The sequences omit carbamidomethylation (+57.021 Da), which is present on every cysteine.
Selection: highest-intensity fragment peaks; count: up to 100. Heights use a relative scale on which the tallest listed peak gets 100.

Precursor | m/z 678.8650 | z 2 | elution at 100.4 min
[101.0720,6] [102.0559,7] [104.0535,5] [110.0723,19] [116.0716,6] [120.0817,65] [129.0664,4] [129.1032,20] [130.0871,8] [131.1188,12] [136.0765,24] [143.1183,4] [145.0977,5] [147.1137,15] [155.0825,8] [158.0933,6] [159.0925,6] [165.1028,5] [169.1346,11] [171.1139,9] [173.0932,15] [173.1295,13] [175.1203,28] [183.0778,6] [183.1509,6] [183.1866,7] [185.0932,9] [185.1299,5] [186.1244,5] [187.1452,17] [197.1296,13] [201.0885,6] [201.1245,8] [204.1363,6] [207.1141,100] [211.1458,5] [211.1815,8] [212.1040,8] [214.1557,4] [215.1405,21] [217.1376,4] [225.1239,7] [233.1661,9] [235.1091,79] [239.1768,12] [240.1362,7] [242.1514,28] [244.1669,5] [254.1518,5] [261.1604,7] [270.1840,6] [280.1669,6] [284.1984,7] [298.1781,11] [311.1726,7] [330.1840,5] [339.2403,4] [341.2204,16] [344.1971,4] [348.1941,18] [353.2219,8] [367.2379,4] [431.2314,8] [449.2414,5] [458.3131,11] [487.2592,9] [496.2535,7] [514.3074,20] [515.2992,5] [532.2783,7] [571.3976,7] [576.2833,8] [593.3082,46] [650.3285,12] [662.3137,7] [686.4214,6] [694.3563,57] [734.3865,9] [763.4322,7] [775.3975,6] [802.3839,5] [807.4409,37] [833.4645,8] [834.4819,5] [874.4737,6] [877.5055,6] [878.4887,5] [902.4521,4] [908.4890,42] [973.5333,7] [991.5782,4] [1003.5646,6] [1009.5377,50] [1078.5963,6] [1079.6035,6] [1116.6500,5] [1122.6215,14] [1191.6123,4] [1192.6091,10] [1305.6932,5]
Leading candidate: SFLTTITPSAYR
Match confidence: almost certain
Theoretical neutral mass: 1355.7085 Da
Explained intensity: 54%
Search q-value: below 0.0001
From protein: Sulfurtransferase (CAALFM_C209960WA, A0A1D8PIJ8)
Position in protein: 4-15
Species: Candida albicans
Peak identities: 120.0817 (immonium F), 136.0765 (immonium Y), 158.0933 (y1-NH3), 175.1203 (y1), 185.0932 (internal-PS), 187.1452 (internal-LT-CO), 197.1296 (internal-LT-H2O), 207.1141 (a2), 215.1405 (internal-LT), 233.1661 (internal-FL-CO), 235.1091 (b2), 261.1604 (internal-FL), 330.1840 (b3-H2O), 348.1941 (b3), 431.2314 (b4-H2O), 449.2414 (b4), 496.2535 (y4), 532.2783 (b5-H2O), 576.2833 (y5-NH3), 593.3082 (y5), 694.3563 (y6), 807.4409 (y7), 908.4890 (y8), 1009.5377 (y9), 1122.6215 (y10)

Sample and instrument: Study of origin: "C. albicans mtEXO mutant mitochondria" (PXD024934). The origin of the sample is Candida albicans. Digestion enzyme: trypsin. Instrument: LTQ Orbitrap Elite; fragmentation: HCD.